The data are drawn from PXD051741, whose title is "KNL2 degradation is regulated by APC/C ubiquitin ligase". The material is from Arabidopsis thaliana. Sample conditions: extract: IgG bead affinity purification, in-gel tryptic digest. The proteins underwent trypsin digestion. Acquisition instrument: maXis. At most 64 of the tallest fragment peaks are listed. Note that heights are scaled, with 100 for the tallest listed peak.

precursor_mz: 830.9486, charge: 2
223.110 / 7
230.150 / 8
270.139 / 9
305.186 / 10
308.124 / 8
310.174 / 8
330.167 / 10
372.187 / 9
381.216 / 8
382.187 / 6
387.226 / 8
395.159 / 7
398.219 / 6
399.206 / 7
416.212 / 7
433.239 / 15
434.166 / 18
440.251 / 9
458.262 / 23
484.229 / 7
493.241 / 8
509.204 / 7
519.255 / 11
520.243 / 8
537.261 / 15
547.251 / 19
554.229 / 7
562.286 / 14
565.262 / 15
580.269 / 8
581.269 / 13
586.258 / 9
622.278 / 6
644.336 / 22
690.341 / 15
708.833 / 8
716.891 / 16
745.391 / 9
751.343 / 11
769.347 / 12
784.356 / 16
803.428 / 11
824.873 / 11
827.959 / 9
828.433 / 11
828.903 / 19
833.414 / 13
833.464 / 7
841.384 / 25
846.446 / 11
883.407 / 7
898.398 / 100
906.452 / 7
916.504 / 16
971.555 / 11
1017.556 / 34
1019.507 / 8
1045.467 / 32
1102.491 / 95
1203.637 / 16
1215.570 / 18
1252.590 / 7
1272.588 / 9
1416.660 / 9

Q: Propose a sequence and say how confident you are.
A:
  LDTKWTLLQEQGTK (very strong)

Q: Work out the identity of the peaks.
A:
- y(3), 305.19
- y(4), 433.24
- y(5), 562.29
- y(6), 690.34
- y(7), 803.43
- y(8), 916.50
- y(9), 1017.56
- y(10), 1203.64
- y(12)²⁺, 716.89
- b(3), 330.17
- b(4), 458.26
- b(5), 644.34
- b(6), 745.39
- b(8), 971.56
- y(2)-H2O, 230.15
- y(4)-NH3, 416.21
- b(4)-H2O, 440.25

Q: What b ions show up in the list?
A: b3, b4, b5, b6 and b8.

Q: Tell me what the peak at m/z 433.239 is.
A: For m/z 433.239, the assignment is y(4): the last 4 residues (QGTK), charge 1+.